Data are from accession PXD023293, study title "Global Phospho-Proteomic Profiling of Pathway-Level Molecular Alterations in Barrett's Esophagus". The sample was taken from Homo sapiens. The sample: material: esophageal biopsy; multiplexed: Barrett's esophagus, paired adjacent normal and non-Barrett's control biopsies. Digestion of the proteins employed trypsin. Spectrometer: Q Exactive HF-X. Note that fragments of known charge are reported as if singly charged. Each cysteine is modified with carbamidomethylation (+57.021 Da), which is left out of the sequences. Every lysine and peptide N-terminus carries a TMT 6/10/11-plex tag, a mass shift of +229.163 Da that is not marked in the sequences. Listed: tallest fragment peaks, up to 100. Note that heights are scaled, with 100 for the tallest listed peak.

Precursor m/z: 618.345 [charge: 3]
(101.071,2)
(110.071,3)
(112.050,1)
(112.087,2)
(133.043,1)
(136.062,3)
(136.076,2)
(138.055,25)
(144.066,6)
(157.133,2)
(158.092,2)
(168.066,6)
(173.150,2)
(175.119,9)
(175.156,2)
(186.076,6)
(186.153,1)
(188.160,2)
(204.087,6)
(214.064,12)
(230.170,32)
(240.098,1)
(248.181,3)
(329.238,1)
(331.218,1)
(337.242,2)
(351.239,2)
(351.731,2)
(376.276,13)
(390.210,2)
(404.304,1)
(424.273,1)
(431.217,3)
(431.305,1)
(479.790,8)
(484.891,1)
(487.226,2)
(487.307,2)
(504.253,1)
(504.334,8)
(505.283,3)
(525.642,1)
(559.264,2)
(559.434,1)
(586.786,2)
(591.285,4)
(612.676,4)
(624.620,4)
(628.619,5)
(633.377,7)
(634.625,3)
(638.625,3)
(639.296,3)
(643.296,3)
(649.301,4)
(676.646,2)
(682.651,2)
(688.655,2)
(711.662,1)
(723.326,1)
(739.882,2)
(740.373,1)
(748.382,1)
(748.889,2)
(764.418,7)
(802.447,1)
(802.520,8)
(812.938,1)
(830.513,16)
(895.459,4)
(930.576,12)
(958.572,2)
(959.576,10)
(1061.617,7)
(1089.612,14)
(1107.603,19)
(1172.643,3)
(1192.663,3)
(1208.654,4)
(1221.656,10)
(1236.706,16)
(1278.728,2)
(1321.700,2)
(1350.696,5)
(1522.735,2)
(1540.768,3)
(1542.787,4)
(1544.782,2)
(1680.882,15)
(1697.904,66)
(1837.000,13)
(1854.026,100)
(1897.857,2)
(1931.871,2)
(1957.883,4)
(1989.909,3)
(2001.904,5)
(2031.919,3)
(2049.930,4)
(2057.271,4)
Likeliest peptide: KNEQMMEQK (prob. 99%)
Molecular formula: C70[13C]12H140N17[15N]3O23S2
Cleavages seen: 7 of 8
Neutral mass: 1852.013 Da
Residues the ladder does not order: K1-N2
Fragment ions: 376.276 y1; 504.334 y2; 633.377 y3; 764.418 y4; 895.459 y5; 351.239 b2++; 830.513 b3; 958.572 b4; 479.790 b4++; 1089.612 b5; 487.307 y2-NH3; 559.434 a1; 802.520 a3; 930.576 a4; 1061.617 a5; 612.676 parent-NH3+++; 101.071 immonium Q; 230.170 whole tag